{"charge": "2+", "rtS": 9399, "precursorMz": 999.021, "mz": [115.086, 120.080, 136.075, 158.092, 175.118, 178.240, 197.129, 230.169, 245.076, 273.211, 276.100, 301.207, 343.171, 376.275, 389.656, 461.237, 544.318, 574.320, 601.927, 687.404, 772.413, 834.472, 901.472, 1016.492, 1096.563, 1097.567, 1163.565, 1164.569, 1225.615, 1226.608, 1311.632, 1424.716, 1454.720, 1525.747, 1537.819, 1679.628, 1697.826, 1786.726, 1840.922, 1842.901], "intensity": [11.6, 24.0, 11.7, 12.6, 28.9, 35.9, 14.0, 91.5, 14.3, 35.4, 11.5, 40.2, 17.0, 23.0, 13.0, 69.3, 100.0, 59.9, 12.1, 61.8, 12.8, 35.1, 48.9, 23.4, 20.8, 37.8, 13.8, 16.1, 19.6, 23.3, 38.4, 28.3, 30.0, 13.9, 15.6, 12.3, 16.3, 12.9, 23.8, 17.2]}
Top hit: [+229.1629]-AC[+57.0215]LIFFDEIDAIGGAR
Posterior probability: 99%
PTMs: a TMT 6/10/11-plex tag on the N-terminus and carbamidomethylation on C2 | Molecular formula: C87[13C]4H142N21[15N]O26S | Theoretical neutral mass: 1996.0291 Da | Matched intensity: 66% | Order taken from the database: I9-D10, A11-A15
Marked peaks: F immonium at 120.08; y1-17 at 158.09; y1 at 175.12; intact tag at 230.17; internal DE at 245.08; a1 at 273.21; b1 at 301.21; y4-17 at 343.17; b2 at 461.24; y6 at 544.32; b3 at 574.32; b4 at 687.40; b5 at 834.47; y9 at 901.47; y10 at 1016.49; b7 at 1096.56; y11 at 1163.57; y11 iso1 at 1164.57; b8 at 1225.62; b8 iso1 at 1226.61

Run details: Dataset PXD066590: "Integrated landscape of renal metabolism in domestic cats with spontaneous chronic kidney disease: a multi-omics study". Sample source (organism): Felis catus. Recorded for this sample: material: kidney cortex. Enzyme used for proteolysis: trypsin. Tandem mass spectra were obtained on Orbitrap Fusion Lumos.